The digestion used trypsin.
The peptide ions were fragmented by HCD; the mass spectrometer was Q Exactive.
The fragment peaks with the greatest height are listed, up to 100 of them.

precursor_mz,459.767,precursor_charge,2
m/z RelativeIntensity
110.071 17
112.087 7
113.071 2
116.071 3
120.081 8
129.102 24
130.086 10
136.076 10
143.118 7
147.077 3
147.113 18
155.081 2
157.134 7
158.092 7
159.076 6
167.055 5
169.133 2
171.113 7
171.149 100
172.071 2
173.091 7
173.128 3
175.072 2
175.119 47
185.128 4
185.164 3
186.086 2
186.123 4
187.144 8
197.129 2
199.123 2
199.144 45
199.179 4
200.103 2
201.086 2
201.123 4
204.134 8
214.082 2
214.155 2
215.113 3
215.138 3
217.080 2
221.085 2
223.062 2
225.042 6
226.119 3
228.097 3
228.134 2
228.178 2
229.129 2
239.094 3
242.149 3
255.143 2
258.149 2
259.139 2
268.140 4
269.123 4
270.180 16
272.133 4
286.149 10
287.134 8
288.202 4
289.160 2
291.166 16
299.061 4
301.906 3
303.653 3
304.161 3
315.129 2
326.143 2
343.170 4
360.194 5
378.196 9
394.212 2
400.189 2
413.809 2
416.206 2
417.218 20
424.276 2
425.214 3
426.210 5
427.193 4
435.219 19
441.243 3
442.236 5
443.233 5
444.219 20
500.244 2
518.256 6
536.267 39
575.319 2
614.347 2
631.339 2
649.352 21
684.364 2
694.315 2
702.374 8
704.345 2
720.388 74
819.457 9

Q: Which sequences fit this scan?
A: VVALTGSSGK
Assignment confidence: 0.99

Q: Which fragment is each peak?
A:
171.149  a2+
720.388  y8+
199.144  b2+
536.267  y6+
129.102  y1-H2O+
649.352  y7+
435.219  y5+
147.113  y1+
291.166  y3+
270.180  b3+
130.086  y1-NH3+
378.196  y4+
819.457  y9+
204.134  y2+
187.144  internal LT-CO
702.374  y8-H2O+
171.113  internal VA
157.134  internal AL-CO
143.118  internal VA-CO
159.076  internal TG
518.256  y6-H2O+
185.128  internal AL
186.123  y2-H2O+
215.138  internal LT
147.077  internal SS-CO
631.339  y7-H2O+
175.072  internal SS
197.129  internal LT-H2O

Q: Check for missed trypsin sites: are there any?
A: None were missed.

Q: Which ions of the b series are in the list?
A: b2 and b3.

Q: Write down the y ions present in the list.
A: y1, y2, y3, y4, y5, y6, y7, y8 and y9.

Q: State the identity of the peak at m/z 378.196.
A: The signal at m/z 378.196 is annotated y4+: the last 4 residues (SSGK), charge 1+.